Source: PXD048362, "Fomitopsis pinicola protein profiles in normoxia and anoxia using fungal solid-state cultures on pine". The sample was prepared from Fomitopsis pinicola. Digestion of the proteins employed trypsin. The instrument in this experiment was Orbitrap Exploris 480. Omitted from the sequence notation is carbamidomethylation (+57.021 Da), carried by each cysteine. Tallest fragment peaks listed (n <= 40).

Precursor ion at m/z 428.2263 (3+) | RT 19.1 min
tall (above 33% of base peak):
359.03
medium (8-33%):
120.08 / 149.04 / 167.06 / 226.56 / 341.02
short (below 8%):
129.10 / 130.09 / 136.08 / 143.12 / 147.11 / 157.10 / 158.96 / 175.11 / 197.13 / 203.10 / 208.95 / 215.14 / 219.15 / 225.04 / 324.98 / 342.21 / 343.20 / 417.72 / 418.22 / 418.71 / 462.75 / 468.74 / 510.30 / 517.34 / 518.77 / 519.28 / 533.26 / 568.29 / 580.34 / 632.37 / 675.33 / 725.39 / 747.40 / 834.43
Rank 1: FVTTSDDKTIR (highly likely, 90%)
Molecular formula: C55H91N15O20
Monoisotopic mass: 1281.6565 Da
Mass error: +0.5 ppm
Cleavages seen: 6 of 10
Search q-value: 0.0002
Observed mass: 1281.657 Da
Residues the ladder does not order: K8-R11
Annotation: imm. F = 120.08, a2 = 219.15, y7^2 = 417.72, y4 = 517.34, y9^2 = 518.77, y10^2 = 568.29, y5 = 632.37, y6 = 747.40, y7 = 834.43
Probable second peptide in the scan: KVNPAVAAAEDAK (3+, m/z 428.57): y1 = 147.11, b3 = 342.21, b5 = 510.30, y5 = 533.26, y7 = 675.33